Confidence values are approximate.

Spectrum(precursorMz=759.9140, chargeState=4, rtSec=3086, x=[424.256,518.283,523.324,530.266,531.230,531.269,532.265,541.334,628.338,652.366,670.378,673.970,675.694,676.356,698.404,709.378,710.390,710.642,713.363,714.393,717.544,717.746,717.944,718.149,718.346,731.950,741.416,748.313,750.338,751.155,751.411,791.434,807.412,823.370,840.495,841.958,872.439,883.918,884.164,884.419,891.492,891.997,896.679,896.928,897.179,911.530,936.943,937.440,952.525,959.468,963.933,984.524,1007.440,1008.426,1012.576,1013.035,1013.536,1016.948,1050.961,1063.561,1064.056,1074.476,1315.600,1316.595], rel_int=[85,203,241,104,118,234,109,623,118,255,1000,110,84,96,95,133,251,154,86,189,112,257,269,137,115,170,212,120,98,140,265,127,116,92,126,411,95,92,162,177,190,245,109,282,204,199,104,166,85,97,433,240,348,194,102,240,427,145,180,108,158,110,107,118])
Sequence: VLERLTGAATGGEVTTNTKVALKSASNGKY - fairly confident
Mods: none
Calculated monoisotopic mass: 3035.6251 Da
Source protein: Uncharacterized protein (CHLRE_09g406600v5, A8J7S1)
Species: Chlamydomonas reinhardtii
Observed mass: 3035.627 Da
Order not shown by the fragments: V1-A8, G12-E13, T16-K29
Ion assignments: 628.338 b13++ | 675.694 y20+++ | 709.378 y21+++ | 791.434 y15++ | 840.495 b8 | 841.958 y16++ | 891.492 y17++ | 891.997 y17++ iso1 | 911.530 b9 | 952.525 b29+++ | 984.524 y19++ | 1012.576 b10 | 1013.035 y20++ | 1013.536 y20++ iso1 | 1063.561 y21++ | 1064.056 y21++ iso1

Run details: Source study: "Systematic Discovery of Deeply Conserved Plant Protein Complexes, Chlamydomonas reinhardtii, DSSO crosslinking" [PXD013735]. The sample material stems from Chlamydomonas reinhardtii. Cleaved with chymotrypsin. Recorded with CID fragmentation (instrument: Orbitrap Fusion Lumos).